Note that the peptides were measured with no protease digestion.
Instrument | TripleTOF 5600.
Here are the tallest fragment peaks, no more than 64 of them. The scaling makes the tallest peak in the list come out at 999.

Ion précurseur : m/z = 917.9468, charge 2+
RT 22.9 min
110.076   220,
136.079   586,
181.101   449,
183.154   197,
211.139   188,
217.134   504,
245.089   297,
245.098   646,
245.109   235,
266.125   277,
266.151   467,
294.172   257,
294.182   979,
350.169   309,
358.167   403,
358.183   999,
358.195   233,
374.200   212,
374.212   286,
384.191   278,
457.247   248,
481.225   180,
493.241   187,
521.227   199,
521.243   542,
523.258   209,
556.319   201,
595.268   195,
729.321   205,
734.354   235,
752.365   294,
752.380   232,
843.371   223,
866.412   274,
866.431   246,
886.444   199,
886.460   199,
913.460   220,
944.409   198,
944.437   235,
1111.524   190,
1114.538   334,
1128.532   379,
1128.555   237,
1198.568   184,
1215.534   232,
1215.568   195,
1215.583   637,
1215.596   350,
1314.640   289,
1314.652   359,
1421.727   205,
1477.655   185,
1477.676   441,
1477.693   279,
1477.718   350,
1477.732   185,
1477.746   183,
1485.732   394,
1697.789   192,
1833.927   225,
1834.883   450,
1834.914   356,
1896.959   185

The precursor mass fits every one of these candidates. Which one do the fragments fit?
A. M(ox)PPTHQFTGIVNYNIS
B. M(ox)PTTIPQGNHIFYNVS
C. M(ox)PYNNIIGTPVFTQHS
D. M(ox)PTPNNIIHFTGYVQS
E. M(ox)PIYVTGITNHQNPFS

E
b and y ions with a match: 1 for A, 1 for B, 1 for C, 1 for D and 12 for E.

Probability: 99%
Peak annotations: 245.098 b2+; 294.182 b3-CH4SO+; 350.169 y3+; 358.183 b3+; 457.247 b4-CH4SO+; 521.243 b4+; 729.321 y6+; 734.354 b13-H2O++; 843.371 y7+; 944.409 y8+; 1114.538 y10+; 1198.568 y11-NH3+; 1215.568 y11+; 1314.640 y12+; 1477.718 y13+; 1485.732 b13+; 1834.883 parent+